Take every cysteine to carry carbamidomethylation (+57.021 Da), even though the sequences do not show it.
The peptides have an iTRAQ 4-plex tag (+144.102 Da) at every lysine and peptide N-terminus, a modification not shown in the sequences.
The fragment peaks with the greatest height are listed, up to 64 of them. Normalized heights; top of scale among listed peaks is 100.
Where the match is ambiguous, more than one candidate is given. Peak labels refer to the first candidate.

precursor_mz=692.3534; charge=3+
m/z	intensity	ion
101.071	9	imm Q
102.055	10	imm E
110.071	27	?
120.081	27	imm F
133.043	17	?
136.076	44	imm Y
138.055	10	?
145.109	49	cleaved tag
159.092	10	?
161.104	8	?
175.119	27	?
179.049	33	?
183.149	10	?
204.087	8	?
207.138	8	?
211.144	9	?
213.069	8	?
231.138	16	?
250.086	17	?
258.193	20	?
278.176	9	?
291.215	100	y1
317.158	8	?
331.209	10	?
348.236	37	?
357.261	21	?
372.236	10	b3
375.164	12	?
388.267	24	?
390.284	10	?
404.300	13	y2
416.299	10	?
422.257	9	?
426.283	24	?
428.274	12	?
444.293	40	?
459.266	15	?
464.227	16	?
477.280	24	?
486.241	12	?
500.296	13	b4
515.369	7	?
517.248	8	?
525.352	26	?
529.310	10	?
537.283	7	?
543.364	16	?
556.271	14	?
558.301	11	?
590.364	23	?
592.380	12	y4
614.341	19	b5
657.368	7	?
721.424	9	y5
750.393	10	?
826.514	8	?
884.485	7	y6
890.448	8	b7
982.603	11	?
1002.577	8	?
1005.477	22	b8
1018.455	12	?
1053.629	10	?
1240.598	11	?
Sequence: VGAQNFEDVSYESTLK
Confidence in the match: high, 99%
Modifications: only the fixed ones; Chemical formula: C86[13C]6H143N21[15N]2O31; Monoisotopic mass: 2074.0462 Da; Precursor error: -3.8 ppm; Explained intensity: 33%; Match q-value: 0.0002; Protein: Thimet oligopeptidase (Thop1, Q8C1A5); Observed mass: 2074.038 Da

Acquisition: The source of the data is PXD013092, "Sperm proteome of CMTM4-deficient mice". Source species: Mus musculus. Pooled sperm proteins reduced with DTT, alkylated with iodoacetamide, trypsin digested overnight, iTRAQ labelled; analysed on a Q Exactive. Conditions of this sample: material: sperm; itraq mix: Cmtm4 knockout and wild type. Protease for the digest: trypsin. What were the spectra measured on? Q Exactive.